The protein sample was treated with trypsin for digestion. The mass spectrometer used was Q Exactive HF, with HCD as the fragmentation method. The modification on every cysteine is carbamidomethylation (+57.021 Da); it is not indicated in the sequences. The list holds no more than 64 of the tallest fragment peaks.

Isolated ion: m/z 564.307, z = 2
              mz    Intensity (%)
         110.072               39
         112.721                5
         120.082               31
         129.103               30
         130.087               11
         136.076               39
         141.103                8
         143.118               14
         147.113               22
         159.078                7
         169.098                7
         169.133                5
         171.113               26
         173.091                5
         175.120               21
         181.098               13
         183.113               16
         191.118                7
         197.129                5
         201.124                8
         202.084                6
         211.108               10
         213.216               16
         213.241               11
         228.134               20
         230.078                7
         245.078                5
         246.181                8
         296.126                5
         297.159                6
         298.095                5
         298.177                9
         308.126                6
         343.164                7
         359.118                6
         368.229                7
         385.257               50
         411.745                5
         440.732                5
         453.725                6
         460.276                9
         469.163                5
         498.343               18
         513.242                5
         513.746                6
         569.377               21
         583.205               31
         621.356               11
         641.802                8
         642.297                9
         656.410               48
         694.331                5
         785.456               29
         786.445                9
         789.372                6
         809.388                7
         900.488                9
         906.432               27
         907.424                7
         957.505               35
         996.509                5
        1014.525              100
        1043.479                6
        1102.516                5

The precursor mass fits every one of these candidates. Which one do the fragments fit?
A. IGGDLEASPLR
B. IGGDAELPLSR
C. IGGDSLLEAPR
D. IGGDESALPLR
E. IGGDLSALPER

Pick D, IGGDESALPLR. b and y ions matched to peaks: 9 for A, 8 for B, 8 for C, 12 for D and 8 for E.

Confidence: very high, 99%
Fragment annotation: 143.118: a2 | 159.078: SA internal | 171.113: b2 | 175.120: y1 | 228.134: b3 | 230.078: GGD internal | 245.078: DE internal | 343.164: b4 | 359.118: GGDE internal | 368.229: y3-NH3 | 385.257: y3 | 498.343: y4 | 569.377: y5 | 656.410: y6 | 785.456: y7 | 900.488: y8 | 957.505: y9 | 996.509: y10-H2O | 1014.525: y10